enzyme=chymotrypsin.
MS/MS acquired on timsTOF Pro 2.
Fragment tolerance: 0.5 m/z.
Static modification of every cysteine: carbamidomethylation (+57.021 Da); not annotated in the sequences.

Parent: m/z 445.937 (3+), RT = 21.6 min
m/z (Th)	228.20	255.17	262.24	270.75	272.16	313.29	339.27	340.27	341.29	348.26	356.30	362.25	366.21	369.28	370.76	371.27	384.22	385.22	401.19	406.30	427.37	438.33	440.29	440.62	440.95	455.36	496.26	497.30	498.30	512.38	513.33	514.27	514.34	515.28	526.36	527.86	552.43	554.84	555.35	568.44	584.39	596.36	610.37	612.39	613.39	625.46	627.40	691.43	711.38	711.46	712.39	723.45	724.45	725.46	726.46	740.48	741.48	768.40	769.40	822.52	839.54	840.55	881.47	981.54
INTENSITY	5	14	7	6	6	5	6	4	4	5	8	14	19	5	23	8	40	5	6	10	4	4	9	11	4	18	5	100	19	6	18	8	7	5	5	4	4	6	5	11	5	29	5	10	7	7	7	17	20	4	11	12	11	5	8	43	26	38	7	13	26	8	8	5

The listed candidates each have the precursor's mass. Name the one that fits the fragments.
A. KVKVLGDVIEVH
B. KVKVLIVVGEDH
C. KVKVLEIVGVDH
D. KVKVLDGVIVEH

KVKVLGDVIEVH, candidate A.

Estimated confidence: high, 99%
Annotated peaks: 228.20 (b2) | 255.17 (y2) | 313.29 (b6++) | 339.27 (b3-NH3) | 366.21 (y3-H2O) | 370.76 (b7++) | 384.22 (y3) | 385.22 (y3 isotope) | 427.37 (a4) | 438.33 (b4-NH3) | 440.29 (parent-H2O+++) | 455.36 (b4) | 497.30 (y4) | 498.30 (y4 isotope) | 554.84 (y10++) | 568.44 (b5) | 596.36 (y5) | 625.46 (b6) | 711.38 (y6) | 723.45 (b7-NH3) | 740.48 (b7) | 741.48 (b7 isotope) | 768.40 (y7) | 769.40 (y7 isotope) | 822.52 (b8-NH3) | 839.54 (b8) | 840.55 (b8 isotope) | 881.47 (y8)